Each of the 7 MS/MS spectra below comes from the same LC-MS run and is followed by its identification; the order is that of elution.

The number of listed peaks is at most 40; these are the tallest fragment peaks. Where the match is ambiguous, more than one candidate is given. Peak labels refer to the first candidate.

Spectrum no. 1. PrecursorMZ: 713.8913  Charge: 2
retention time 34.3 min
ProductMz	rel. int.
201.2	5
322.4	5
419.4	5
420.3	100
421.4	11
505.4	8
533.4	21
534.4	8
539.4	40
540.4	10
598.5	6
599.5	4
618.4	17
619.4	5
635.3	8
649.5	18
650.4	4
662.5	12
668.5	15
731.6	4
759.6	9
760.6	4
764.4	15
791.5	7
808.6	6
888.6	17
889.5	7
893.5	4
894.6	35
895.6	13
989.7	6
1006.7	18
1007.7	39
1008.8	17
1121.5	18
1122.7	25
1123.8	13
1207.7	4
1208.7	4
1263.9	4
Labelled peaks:
539.4 y5
668.5 y6 +E
894.6 y8 +PE
1007.7 y9 +L
420.3 b1 +(+304.21)-D
533.4 b2 +L
759.6 b4 +PE
888.6 b5 +E
989.7 y9-H2O
505.4 a2
731.6 a4
421.4 b1 M+1
534.4 b2 M+1
540.4 y5 M+1
760.6 b4 M+1
889.5 b5 M+1
895.6 y8 M+1
1008.8 y9 M+1
Top candidate: (+304.21)-DLPEEPAPVR
Est. probability: 90%
Precursor error: -6.3 ppm; Bond coverage: 4 of 9; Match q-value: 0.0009; Protein match: Leucine-rich PPR motif-containing protein, mitochondrial (Lrpprc, Q5SGE0)

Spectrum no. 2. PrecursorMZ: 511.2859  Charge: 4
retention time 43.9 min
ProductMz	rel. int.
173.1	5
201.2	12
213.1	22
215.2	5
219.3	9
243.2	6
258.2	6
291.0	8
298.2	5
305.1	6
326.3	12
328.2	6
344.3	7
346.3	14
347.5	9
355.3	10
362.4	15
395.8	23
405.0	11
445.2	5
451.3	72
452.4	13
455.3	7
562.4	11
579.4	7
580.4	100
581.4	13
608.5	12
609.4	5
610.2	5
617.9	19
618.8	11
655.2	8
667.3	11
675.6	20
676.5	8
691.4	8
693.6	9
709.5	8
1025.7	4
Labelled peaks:
451.3 y1 +K(+304.21)
291.0 y2^2 +E
693.6 y3 +I
617.9 y8^2
362.4 b1 +(+304.21)-G
608.5 b3 +M(+15.99)V
709.5 b4 +T
355.3 b4^2
405.0 b5^2 +V
455.3 b6^2 +T
675.6 b10^2
562.4 y2-H2O
691.4 b4-H2O
580.4 y2 or a3
452.4 y1 M+1
609.4 b3 M+1
Top candidate: (+304.21)-GM(+15.99)VTVTDPDLIEK(+304.21)
Est. probability: 99%
Precursor error: -4.0 ppm; Bond coverage: 8 of 12; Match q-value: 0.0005; Protein match: Ubiquitin-like modifier activating enzyme 6 (Uba6, A0ABK0LTY5)

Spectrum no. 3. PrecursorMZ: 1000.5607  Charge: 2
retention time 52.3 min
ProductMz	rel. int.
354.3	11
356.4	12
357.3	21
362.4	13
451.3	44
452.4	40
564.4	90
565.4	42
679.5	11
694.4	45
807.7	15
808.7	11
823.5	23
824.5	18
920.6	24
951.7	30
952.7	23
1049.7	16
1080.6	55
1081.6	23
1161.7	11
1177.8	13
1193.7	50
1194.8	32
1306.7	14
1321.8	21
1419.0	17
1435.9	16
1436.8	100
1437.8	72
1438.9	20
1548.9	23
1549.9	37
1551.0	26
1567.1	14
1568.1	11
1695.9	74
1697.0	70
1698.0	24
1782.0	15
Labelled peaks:
451.3 y1 +K(+304.21)
564.4 y2 +L
679.5 y3 +D
807.7 y4 +Q
920.6 y5 +I
1049.7 y6 +E
1177.8 y7 +Q
1306.7 y8 +E
1435.9 y9 +E
1548.9 y10 +L
694.4 b3 +(+304.21)-FLE
823.5 b4 +E
951.7 b5 +Q
1080.6 b6 +E
1193.7 b7 +I
1321.8 b8 +Q
1436.8 b9 +D
1549.9 b10 +L
952.7 b5 M+1
1081.6 b6 M+1
1194.8 b7 M+1
1437.8 b9 M+1
1551.0 b10 M+1
Top candidate: (+304.21)-FLEEQEIQDLK(+304.21)
Est. probability: 99%
Precursor error: -0.9 ppm; Bond coverage: 10 of 10; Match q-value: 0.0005; Protein match: 6-phosphofructo-2-kinase/fructose-2,6-bisphosphatase 2 (Pfkfb2, Q9JJH5)

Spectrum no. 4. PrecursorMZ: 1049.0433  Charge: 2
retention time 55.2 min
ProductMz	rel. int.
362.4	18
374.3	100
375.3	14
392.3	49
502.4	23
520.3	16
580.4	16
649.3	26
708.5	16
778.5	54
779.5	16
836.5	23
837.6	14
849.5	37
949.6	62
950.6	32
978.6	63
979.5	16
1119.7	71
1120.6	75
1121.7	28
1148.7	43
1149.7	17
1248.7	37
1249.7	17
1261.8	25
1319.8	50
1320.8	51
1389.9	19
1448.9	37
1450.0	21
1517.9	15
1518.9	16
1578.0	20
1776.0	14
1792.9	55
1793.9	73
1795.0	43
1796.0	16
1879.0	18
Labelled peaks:
580.4 y4
708.5 y5 +Q
836.5 y6 +Q
949.6 y7 +L
1119.7 y9 +GI
1248.7 y10 +E
1319.8 y11 +A
1448.9 y12 +E
1578.0 y13 +E
392.3 b1 +(+304.21)-S
520.3 b2 +Q
649.3 b3 +E
778.5 b4 +E
849.5 b5 +A
978.6 b6 +E
1148.7 b8 +GI
1261.8 b9 +L
1389.9 b10 +Q
1517.9 b11 +Q
1793.9 b13 +YI
502.4 b2-H2O
1776.0 b13-H2O
779.5 b4 M+1
837.6 y6 M+1
950.6 y7 M+1
979.5 b6 M+1
1149.7 b8 M+1
1249.7 y10 M+1
1320.8 y11 M+1
1450.0 y12 M+1
1518.9 b11 M+1
1795.0 b13 M+1
Top candidate: (+304.21)-SQEEAEGILQQYIER
Est. probability: 99%
Precursor error: +1.3 ppm; Bond coverage: 11 of 14; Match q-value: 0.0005; Protein match: LIM and calponin homology domains 1 (Limch1, A0A8I5XVC5)

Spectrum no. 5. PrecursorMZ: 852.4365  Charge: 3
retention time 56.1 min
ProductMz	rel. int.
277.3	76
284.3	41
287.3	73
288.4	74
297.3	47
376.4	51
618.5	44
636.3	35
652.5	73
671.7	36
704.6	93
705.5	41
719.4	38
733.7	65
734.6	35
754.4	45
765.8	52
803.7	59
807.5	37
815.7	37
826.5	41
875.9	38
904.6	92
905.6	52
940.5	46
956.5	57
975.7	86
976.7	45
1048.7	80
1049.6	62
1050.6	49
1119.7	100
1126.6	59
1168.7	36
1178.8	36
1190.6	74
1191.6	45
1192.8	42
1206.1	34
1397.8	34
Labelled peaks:
704.6 y6
904.6 y8 +AE
1048.7 y10 +GS
1119.7 y11 +A
1190.6 y12 +A
376.4 b1 +(+304.21)-A
618.5 b3 +EI
754.4 b11^2
826.5 b13^2 +GS
1126.6 b19^2
705.5 y6 M+1
905.6 y8 M+1
1049.6 y10 M+1
1191.6 y12 M+1
Top candidate: (+304.21)-AEIDRAFEEAAGSAETLSVER
Est. probability: 99%
Precursor error: +2.3 ppm; Bond coverage: 8 of 20; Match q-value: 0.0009; Protein match: 1-phosphatidylinositol 4,5-bisphosphate phosphodiesterase delta-1 (Plcd1, P10688)

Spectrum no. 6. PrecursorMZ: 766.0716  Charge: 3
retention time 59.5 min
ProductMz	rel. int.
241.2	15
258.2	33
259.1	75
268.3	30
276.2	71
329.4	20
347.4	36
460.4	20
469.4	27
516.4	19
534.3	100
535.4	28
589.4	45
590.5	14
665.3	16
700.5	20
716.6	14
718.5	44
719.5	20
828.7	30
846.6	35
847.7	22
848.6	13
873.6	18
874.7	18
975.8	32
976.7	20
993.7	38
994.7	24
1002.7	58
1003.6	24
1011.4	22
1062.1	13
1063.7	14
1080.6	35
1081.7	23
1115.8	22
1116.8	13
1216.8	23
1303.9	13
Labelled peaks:
276.2 y2 +TR
347.4 y3 +A
460.4 y4 +I
589.4 y5 +E
718.5 y6 +E
846.6 y7 +Q
993.7 y8 +F
1080.6 y9 +S
534.3 b2 +(+304.21)-TQ
873.6 b5 +PLE
1002.7 b6 +E
1115.8 b7 +L
1216.8 b8 +T
1303.9 b9 +S
975.8 b14^2
1011.4 b15^2 +A
700.5 y6-H2O
516.4 b2-H2O
716.6 a4
535.4 b2 M+1
590.5 y5 M+1
719.5 y6 M+1
847.7 y7 M+1
994.7 y8 M+1
1003.6 b6 M+1
1081.7 y9 M+1
1116.8 b7 M+1
Top candidate: (+304.21)-TQPLEELTSFQEEIATR
Est. probability: 99%
Precursor error: +1.2 ppm; Bond coverage: 12 of 16; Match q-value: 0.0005; Protein match: Marker of proliferation Ki-67 (Mki67, D4A0Y6)

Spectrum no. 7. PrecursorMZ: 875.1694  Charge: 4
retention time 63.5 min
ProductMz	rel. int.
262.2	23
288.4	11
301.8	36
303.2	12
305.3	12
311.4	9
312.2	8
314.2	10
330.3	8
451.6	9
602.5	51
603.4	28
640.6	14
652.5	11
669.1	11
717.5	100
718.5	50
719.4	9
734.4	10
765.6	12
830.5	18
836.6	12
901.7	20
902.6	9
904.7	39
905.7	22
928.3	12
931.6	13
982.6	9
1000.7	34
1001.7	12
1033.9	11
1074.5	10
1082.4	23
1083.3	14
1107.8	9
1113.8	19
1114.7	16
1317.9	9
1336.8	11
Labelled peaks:
262.2 y2 +SR
602.5 y5 +PNE
301.8 y5^2
717.5 y6 +D
830.5 y7 +I
931.6 y8 +T
640.6 b3 +(+304.21)-STF
901.7 b5 +FN
451.6 b5^2
1000.7 b6 +V
1113.8 b7 +L
1082.4 b17^2
982.6 b6-H2O
718.5 y6 M+1
902.6 b5 M+1
1001.7 b6 M+1
1114.7 b7 M+1
Top candidate: (+304.21)-STFFNVLTNSQASAENFPFC(+57.02)TIDPNESR
Est. probability: 90%
Precursor error: -0.8 ppm; Bond coverage: 10 of 27; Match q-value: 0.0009; Protein match: Obg-like ATPase 1 (Ola1, A0JPJ7)

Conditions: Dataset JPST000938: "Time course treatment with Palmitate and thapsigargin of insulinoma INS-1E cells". Derived from Rattus rattus. Conditions of this sample: material: INS-1E insulinoma cells; strain: INS-1E. The proteins were cleaved with trypsin. MS instrument: LTQ Orbitrap Velos | fragmentation: CID. Fragment tolerance: 0.5 m/z.